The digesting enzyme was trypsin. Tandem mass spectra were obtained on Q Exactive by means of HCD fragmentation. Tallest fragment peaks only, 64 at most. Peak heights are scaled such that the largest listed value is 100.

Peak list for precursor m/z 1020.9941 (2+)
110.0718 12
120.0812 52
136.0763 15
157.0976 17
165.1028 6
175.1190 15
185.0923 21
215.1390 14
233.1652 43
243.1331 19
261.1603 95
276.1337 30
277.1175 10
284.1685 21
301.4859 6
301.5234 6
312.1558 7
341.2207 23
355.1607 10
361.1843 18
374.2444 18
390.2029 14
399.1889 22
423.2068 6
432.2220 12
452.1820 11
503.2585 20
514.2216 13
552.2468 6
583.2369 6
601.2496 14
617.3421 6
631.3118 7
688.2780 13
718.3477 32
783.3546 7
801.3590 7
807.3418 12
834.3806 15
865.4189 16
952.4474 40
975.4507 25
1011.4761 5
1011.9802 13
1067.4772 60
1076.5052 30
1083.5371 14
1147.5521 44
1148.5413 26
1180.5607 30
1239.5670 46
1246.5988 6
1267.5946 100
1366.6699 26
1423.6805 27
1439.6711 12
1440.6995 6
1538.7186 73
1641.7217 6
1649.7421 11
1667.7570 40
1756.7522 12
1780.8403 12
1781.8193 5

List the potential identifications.
FLIEN(deam)GVSLDSFSQAAGER, almost certain

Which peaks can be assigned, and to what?
y1+ (175.1190); y3+ (361.1843); y4+ (432.2220); y5+ (503.2585); y6+ (631.3118); y7+ (718.3477); y8+ (865.4189); y9+ (952.4474); y10+ (1067.4772); y11+ (1180.5607); y12+ (1267.5946); y13+ (1366.6699); y14+ (1423.6805); y16+ (1667.7570); y16++ (834.3806); y17+ (1780.8403); b2+ (261.1603); b3+ (374.2444); y16-H2O+ (1649.7421); a2+ (233.1652); internal-GV (157.0976); internal-IE-CO (215.1390); internal-IE (243.1331); imm. F (120.0812)

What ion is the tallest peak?
The ion at m/z 1267.5946 is y12+, corresponding to the last 12 residues (SLDSFSQAAGER), charge 1+.